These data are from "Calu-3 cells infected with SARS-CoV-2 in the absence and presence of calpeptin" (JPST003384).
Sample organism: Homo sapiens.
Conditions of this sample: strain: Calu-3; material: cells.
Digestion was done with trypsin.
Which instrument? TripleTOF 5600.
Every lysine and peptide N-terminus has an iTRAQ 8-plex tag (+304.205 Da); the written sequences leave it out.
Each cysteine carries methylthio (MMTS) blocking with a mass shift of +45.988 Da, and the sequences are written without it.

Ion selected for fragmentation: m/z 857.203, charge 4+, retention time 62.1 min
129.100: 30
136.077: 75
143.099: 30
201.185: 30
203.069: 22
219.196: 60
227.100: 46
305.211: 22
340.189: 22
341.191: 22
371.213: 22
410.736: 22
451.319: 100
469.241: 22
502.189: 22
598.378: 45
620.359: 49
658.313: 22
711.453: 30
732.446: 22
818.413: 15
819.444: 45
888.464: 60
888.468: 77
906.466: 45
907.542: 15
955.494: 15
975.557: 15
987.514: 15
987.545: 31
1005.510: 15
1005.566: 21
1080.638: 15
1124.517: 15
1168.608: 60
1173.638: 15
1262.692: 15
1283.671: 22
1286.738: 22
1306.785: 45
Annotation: 451.319 y1+, 888.468 b6-H2O+, 136.077 imm(Y), 1168.608 b8+, 620.359 b3+, 227.100 int(PE), 1306.785 y8+, 598.378 y2+, 819.444 b5+, 906.466 b6+, 987.545 b7-H2O+, 305.211 tag ion, 340.189 int(PEL), 1005.566 b7+
Possible identities:
1. SLDAQSVYVATDSESYVPELQQLFK, very likely
Mods: only the fixed ones
Molecular formula: C140[13C]14H241N35[15N]2O50
Calculated monoisotopic mass: 3424.7863 Da
Explained intensity: 53%
Bond coverage: 8 of 24
Precursor neutral mass: 3424.783 Da
Residues the ladder does not order: S1-D3, A4-Q5, V9-V17, P18-L23